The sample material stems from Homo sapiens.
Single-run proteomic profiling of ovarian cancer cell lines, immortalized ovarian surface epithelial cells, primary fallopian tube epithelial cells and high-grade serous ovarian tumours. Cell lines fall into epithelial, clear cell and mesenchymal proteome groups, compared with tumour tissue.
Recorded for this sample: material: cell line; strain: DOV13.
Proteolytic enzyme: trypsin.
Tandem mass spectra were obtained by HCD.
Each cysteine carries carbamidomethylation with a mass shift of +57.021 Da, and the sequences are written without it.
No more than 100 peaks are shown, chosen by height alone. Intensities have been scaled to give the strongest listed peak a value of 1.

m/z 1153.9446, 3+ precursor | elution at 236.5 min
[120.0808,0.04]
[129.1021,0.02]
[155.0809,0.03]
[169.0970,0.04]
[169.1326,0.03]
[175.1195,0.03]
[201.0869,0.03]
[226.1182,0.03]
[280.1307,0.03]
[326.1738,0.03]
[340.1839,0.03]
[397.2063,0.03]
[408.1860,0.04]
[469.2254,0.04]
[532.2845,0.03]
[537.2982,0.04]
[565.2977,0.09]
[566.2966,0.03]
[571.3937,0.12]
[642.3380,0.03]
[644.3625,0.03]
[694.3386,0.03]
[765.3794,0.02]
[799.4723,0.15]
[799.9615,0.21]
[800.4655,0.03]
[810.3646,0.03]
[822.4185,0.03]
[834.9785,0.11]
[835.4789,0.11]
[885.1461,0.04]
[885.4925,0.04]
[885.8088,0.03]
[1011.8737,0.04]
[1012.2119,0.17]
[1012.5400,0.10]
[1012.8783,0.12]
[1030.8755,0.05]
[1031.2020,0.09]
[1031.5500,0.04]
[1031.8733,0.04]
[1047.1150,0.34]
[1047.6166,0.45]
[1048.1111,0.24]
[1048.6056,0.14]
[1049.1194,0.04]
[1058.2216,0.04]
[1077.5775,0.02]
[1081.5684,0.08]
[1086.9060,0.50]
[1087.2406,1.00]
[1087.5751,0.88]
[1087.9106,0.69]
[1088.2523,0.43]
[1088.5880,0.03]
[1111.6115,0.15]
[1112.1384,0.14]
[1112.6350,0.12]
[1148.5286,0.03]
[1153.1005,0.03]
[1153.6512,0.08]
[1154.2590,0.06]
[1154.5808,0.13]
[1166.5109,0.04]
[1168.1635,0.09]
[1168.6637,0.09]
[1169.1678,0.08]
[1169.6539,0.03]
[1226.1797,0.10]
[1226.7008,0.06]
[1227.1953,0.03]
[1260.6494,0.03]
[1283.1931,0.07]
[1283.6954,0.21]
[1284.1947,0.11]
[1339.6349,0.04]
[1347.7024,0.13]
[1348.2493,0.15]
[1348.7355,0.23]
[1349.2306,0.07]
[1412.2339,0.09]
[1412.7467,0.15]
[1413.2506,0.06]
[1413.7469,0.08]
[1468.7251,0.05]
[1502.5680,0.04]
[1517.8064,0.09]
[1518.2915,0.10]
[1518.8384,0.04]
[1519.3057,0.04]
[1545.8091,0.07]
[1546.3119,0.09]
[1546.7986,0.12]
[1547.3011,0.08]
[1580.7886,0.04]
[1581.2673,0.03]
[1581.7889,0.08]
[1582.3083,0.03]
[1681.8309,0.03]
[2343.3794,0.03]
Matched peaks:
y1 +R: 175.1195
y5: 571.3937
y15 2+: 799.4723
y16 2+ +A: 834.9785
y20 2+: 1047.1150
y22 2+ +LE: 1168.1635
y24 2+ +DD: 1283.1931
y25 2+ +E: 1347.7024
y26 2+ +E: 1412.2339
y29 2+ +GPL: 1545.8091
b2 +EA: 201.0869
b8: 765.3794
b3-H2O: 280.1307
b5-H2O: 408.1860
internal PAG: 226.1182
internal PLE: 340.1839
internal GPLE: 397.2063
internal PLEE: 469.2254
internal PAGPLE: 565.2977
internal PAGPLE isotope: 566.2966
y16 2+ isotope: 835.4789
y20 2+ isotope: 1047.6166
y20 2+ 2nd isotope: 1048.1111
y20 2+ 3rd isotope: 1048.6056
y22 2+ isotope: 1168.6637
y22 2+ 2nd isotope: 1169.1678
y24 2+ isotope: 1283.6954
y24 2+ 2nd isotope: 1284.1947
y26 2+ isotope: 1412.7467
y26 2+ 2nd isotope: 1413.2506
y26 2+ 3rd isotope: 1413.7469
y29 2+ isotope: 1546.3119
Best candidate: EAPAGPLEEDDLEPLTLAPAPAPRPPQDLIGLR as its M+1 isotope
Match confidence: probable, 90%
Molecular formula: C154H248N40O50
Calculated monoisotopic mass: 3457.8093 Da
Bond coverage: 11 of 32
From protein: Symplekin (SYMPK, Q92797)
Residues: 1110-1142
Precursor neutral mass: 3458.812 Da (M+1 peak)